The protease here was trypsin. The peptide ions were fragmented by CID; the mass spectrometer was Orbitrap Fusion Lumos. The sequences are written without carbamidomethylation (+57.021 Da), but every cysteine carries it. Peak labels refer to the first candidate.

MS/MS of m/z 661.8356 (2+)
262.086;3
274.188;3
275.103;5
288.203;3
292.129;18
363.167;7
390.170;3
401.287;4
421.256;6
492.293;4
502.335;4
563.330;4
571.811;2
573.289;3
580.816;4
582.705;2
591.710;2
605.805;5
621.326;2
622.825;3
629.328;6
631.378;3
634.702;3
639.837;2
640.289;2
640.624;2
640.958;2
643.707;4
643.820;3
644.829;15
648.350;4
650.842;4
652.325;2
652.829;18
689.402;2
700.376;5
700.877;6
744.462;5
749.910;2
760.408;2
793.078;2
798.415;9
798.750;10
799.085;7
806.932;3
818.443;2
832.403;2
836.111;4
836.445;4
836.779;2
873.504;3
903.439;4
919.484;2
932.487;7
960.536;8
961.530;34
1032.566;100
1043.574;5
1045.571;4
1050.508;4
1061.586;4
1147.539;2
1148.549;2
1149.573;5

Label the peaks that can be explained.
288.203 -> y2, 401.287 -> y3, 502.335 -> y4, 631.378 -> y5, 744.462 -> y6, 873.504 -> y7, 960.536 -> y8, 1061.586 -> y9, 262.086 -> b2, 1148.549 -> b10, 1043.574 -> y9-H2O, 652.829 -> prec-H2O++

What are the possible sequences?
{"M[Oxidation]NTSELETLIR": "99%"}

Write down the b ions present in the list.
b2 and b10.

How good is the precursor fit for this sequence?
Calculation gives m/z 661.8347, hence an error of +1.4 ppm.